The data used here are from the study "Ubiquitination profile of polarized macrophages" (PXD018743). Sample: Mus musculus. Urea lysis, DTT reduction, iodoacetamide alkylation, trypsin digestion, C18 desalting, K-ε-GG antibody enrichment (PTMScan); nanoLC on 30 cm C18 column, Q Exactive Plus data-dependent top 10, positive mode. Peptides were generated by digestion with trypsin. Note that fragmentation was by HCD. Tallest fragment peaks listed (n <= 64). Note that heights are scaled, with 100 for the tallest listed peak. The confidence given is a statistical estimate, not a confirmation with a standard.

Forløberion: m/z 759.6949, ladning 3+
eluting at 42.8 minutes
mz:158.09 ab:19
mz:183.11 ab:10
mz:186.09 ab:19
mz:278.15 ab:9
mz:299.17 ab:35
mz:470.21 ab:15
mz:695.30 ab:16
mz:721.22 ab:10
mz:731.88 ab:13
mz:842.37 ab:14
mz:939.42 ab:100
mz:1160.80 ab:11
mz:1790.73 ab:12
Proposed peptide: NALIHK[+114.0429]SSVNC[+57.0215]PFSSQDMK
Estimated probability: 90%
Elemental formula: C95H153N29O32S2 | Theoretical neutral mass: 2276.0678 Da | Explained intensity: 80% | Cleavages seen: 6 of 18 | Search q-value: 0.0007 | Protein match: ATP-dependent RNA helicase A (Dhx9, O70133) | Location: 1021-1039 | Taxon: Mus musculus | Measured neutral mass: 2276.063 Da
Annotation: 158.09: a_2+, 186.09: b_2+, 278.15: y_2+, 299.17: b_3+, 470.21: y_8++, 695.30: y_6+, 842.37: y_7+, 939.42: y_8+